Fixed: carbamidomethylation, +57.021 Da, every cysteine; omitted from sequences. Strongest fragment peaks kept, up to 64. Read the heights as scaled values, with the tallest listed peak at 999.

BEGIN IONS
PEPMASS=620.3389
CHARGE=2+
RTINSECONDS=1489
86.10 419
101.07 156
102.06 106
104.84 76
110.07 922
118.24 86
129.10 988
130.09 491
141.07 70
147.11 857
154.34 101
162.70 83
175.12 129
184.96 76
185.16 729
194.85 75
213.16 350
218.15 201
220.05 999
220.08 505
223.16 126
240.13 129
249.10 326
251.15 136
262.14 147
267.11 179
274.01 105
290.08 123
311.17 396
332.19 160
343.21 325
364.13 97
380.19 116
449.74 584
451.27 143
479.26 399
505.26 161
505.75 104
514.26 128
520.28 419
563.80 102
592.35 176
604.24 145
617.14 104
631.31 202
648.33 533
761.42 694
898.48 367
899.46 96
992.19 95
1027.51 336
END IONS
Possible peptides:
1) LVEHIQGSSAAK | confident, 99%
Mods: none
Monoisotopic mass: 1238.6619 Da
Matched intensity: 72%
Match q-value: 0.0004
Observed mass: 1238.663 Da
Residues the ladder does not order: G7-A10
What each peak is: 86.10: imm(L/I) | 101.07: imm(Q) | 102.06: imm(E) | 110.07: imm(H) | 129.10: y1-H2O | 130.09: y1-NH3 | 147.11: y1 | 185.16: a2 | 213.16: b2 | 218.15: y2 | 223.16: int HI-CO | 249.10: int EH-H2O | 251.15: int HI | 267.11: int EH | 380.19: int EHI | 449.74: y9²⁺ | 451.27: a4 | 479.26: b4 | 505.26: y10-H2O²⁺ | 505.75: y10-NH3²⁺ | 514.26: y10²⁺ | 520.28: y6 | 563.80: y11²⁺ | 592.35: b5 | 631.31: y7-NH3 | 648.33: y7 | 761.42: y8 | 898.48: y9 | 1027.51: y10

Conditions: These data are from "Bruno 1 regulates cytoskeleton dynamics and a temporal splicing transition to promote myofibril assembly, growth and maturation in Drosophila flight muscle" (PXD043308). The specimen is from Drosophila melanogaster. The sample: material: flight muscle. Cleavage enzyme: trypsin. The measurements used Q Exactive HF as the mass spectrometer and HCD for fragmentation.